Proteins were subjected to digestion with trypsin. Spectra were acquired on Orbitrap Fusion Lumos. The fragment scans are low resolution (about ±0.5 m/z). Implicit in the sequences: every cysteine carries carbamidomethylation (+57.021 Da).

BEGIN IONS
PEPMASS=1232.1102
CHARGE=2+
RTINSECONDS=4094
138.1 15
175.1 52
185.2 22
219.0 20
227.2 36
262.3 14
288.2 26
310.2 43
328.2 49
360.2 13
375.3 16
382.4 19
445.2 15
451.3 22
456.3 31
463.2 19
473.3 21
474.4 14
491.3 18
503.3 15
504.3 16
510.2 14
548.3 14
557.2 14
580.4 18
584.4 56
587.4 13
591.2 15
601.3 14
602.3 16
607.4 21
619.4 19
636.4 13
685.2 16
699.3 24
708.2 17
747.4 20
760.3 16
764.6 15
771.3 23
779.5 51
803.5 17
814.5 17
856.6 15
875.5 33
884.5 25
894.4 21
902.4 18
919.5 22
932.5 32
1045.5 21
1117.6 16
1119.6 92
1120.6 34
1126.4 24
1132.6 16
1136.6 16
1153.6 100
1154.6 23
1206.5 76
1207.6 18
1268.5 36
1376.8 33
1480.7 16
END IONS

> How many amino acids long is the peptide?
22 residues long.

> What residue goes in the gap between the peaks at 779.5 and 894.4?
Observed difference: 114.9. Matching residue: aspartate (D). Residue mass: 115.0.

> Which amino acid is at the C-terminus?
Arginine, symbol R.

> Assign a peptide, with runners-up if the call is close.
LVPETYGAQQGISPQDAQEYIR, secure

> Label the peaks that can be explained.
175.1 is y1; 185.2 is a2; 288.2 is y2; 310.2 is b3; 451.3 is y3; 580.4 is y4; 760.3 is b7; 779.5 is y6; 803.5 is a8; 814.5 is b8-NH3; 894.4 is y7; 1119.6 is y9; 1120.6 is y9 M+1; 1126.4 is y20^2; 1206.5 is y10; 1207.6 is y10 M+1; 1376.8 is y12

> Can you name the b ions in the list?
b3 and b7.

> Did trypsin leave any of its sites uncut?
No, none.

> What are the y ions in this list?
y1, y2, y3, y4, y6, y7, y9, y10, y12 and y20.

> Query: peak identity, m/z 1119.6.
m/z 1119.6 is labelled y9, which refers to the last 9 residues (PQDAQEYIR), charge 1+.